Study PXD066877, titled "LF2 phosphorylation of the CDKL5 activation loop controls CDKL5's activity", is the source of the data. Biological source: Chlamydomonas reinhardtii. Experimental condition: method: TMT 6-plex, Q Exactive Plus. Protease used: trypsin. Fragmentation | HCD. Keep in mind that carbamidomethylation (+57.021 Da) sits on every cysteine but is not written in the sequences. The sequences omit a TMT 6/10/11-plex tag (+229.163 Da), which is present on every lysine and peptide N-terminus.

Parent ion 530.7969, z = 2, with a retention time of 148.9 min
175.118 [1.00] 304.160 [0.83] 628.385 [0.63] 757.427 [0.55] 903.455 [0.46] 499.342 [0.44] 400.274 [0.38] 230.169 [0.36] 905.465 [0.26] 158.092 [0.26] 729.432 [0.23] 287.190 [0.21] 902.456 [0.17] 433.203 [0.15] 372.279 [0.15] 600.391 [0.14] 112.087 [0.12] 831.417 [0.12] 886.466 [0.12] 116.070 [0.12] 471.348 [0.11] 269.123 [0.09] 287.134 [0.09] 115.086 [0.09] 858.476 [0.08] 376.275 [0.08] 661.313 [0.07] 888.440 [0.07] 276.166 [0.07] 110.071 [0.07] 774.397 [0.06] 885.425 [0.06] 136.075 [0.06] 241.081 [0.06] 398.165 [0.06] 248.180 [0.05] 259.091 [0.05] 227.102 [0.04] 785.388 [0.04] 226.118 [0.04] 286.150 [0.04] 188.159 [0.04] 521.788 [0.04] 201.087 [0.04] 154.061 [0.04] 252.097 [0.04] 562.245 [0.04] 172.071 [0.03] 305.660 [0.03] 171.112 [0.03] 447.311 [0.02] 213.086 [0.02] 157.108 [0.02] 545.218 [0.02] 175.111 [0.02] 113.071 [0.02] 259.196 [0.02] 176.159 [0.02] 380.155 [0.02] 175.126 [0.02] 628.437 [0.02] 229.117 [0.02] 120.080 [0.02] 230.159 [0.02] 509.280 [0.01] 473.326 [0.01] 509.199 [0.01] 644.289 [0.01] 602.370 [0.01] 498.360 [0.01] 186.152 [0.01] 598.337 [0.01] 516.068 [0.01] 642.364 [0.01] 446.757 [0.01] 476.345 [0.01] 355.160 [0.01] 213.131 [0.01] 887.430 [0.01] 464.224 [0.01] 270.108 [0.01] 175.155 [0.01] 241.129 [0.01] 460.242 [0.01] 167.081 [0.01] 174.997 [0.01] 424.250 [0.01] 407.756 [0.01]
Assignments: 112.087 = Imm-R-NH3; 157.108 = y1-H2O; 158.092 = y1-NH3; 175.118 = y1; 229.117 = internal VE; 230.169 = intact tag; 241.081 = internal EE-H2O; 259.091 = internal EE; 259.196 = a1; 286.150 = y2-H2O; 287.134 = y2-NH3; 287.190 = b1; 304.160 = y2; 372.279 = a2; 400.274 = b2; 433.203 = y3; 471.348 = a3; 499.342 = b3; 521.788 = precursor-H2O++; 545.218 = y4-NH3; 562.245 = y4; 600.391 = a4; 628.385 = b4; 644.289 = y5-NH3; 661.313 = y5; 729.432 = a5; 757.427 = b5; 774.397 = y6; 858.476 = a6; 886.466 = b6
Shortlist:
#1 GLVEEER (0.99)
Theoretical neutral mass: 1059.5763 Da; Explained intensity: 70%; From protein: Meiosis-specific nuclear structural protein 1 (CHLRE_17g737100v5, A0A2K3CRG7); Position in protein: 453-459; Taxon: Chlamydomonas reinhardtii; Observed mass: 1059.579 Da